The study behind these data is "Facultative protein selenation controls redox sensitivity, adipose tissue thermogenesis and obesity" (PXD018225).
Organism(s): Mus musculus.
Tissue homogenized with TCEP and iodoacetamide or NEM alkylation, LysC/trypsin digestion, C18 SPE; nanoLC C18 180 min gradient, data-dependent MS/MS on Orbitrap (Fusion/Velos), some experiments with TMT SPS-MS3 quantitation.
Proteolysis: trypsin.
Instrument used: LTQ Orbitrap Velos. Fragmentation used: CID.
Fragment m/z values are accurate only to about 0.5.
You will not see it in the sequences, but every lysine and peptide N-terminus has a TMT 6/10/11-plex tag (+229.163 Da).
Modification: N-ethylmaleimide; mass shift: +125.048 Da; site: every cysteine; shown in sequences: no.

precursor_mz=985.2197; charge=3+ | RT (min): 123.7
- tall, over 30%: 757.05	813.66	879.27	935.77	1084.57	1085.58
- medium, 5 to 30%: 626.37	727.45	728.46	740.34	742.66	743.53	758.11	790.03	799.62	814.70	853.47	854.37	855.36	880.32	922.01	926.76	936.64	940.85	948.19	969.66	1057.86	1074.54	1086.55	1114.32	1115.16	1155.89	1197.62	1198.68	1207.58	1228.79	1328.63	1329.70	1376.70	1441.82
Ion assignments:
- y(3) +SYK, 626.37
- y(4) +T, 727.45
- y(7) +PFI, 1084.57
- y(8) +L, 1197.62
- y(9) +M, 1328.63
- y(10) +L, 1441.82
- y(11) 2+ +H, 790.03
- y(14) 2+ +PGF, 940.85
- b(10), 1074.54
- b(12) +PG, 1228.79
- b(14) 2+ +FH, 757.05
- b(15) 2+ +L, 813.66
- b(16) 2+ +M, 879.27
- b(17) 2+ +L, 935.77
- b(20) 2+ +PFI, 1114.32
- y(12)-H2O 2+, 854.37
- y(7) iso1, 1085.58
- y(8) iso1, 1198.68
- y(9) iso1, 1329.70
Likeliest peptide: GGALLTSTSGPGFHLMLPFITSYK, 0.90
Chemical formula: C132[13C]8H219N29[15N]2O36S
Calculated monoisotopic mass: 2952.6189 Da
Matched intensity: 75%
Bond coverage: 9 of 23
Protein match: Erlin-2 (Erlin2, Q8BFZ9)
Species: Mus musculus
Measured neutral mass: 2952.637 Da